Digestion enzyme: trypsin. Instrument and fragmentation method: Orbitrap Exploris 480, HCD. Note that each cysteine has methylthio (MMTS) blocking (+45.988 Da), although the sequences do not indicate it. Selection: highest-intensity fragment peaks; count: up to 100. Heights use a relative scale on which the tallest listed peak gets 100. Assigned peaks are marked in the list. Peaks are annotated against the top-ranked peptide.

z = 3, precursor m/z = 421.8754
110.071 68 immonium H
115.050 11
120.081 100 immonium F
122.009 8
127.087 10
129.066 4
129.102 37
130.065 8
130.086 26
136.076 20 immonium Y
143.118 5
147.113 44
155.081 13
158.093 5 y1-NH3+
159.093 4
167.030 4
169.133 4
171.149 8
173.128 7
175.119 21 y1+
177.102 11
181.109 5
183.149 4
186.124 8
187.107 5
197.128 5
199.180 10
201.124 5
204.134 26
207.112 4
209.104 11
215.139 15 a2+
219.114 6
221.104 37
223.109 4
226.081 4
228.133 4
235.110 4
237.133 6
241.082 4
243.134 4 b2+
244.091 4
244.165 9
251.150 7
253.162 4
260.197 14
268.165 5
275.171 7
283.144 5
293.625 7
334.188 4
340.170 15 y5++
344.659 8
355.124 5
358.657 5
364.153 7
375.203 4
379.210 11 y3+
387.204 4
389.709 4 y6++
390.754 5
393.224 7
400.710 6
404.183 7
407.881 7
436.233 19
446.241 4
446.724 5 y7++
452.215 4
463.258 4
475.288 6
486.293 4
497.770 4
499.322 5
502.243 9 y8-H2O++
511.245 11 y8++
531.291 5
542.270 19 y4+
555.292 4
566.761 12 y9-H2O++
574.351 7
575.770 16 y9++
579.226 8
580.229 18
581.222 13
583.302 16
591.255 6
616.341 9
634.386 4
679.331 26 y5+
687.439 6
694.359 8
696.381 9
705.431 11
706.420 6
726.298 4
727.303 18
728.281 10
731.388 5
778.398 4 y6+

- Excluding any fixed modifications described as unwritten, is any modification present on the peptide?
  No reportable modification.

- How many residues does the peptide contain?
  The peptide is 10 residues long.

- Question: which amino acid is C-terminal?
  R, arginine.

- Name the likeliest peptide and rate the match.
  LEENVHYFGR (confidence 99%)